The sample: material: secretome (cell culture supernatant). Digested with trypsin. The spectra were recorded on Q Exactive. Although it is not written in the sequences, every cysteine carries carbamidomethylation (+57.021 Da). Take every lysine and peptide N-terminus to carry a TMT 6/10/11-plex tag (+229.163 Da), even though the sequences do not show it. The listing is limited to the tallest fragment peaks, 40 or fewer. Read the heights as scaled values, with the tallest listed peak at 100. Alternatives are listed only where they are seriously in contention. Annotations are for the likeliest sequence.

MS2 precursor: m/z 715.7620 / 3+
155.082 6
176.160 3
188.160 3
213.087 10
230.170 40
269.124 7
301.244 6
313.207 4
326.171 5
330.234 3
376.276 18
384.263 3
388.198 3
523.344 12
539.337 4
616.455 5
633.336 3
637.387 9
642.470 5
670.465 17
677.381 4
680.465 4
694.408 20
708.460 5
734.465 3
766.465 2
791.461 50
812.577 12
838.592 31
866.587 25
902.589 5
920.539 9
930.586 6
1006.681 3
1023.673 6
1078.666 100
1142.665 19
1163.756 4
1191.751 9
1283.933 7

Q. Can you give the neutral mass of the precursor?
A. The calculation (m/z − 1.00728) × 3 returns 2144.264 Da.

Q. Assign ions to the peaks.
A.
376.276 → y1 +K
523.344 → y2 +F
637.387 → y3 +N
694.408 → y4 +G
791.461 → y5 +P
734.465 → b2 +M(ox)K
930.586 → b4 +PV
1142.665 → b6 +PD
677.381 → y4-NH3
670.465 → b2-CH4SO
866.587 → b4-CH4SO
1078.666 → b6-CH4SO
1191.751 → b7-CH4SO
902.589 → a4
269.124 → internal-PGN
326.171 → internal-PDL
230.170 → whole tag

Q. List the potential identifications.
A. {"M(ox)KPVPDLVPGNFK": "near certain"}

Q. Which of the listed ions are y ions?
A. y1, y2, y3, y4 and y5.

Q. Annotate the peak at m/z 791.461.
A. What appears at m/z 791.461 is y5, namely the last 5 residues (PGNFK), charge 1+.

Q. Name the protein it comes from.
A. Fibrinogen alpha chain (FGA, P02671), residues 226 to 238.

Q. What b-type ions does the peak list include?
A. b2, b4 and b6.